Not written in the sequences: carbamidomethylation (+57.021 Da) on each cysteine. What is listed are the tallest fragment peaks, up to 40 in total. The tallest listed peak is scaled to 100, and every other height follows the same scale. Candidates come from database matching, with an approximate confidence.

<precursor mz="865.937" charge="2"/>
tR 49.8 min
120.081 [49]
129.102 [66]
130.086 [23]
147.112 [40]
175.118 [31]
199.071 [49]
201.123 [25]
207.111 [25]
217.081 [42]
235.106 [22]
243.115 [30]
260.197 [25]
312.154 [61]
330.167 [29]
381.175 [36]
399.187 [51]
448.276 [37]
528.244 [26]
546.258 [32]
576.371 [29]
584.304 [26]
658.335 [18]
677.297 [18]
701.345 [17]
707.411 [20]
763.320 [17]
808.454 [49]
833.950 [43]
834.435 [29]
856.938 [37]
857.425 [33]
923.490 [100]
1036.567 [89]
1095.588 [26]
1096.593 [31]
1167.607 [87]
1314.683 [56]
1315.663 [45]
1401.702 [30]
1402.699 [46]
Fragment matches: 147.112 [y(1)]; 260.197 [y(2)]; 448.276 [y(4)]; 576.371 [y(5)]; 707.411 [y(6)]; 808.454 [y(7)]; 923.490 [y(8)]; 1036.567 [y(9)]; 1167.607 [y(10)]; 584.304 [y(10)^2+]; 1314.683 [y(11)]; 1401.702 [y(12)]; 217.081 [b(2)]; 330.167 [b(3)]; 129.102 [y(1)-H2O]; 130.086 [y(1)-NH3]; 199.071 [b(2)-H2O]; 312.154 [b(3)-H2O]; 399.187 [b(4)-H2O]; 546.258 [b(5)-H2O]; 677.297 [b(6)-H2O]; 856.938 [parent-H2O^2+]; 857.425 [parent-NH3^2+]; 201.123 [internal SL]; 207.111 [internal SF-CO]; 235.106 [internal SF]; 120.081 [immonium F]; 1402.699 [y(12) iso1]
Candidate: ESLSFMIDTMKSTLK
Conf.: 0.99
Explained intensity: 77%
Bonds covered: 12 of 14
Precursor neutral mass: 1729.859 Da
Residues whose order the peaks leave open: E1-S2, S12-T13

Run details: Ions fragmented via HCD. The peptides are synthetic standards.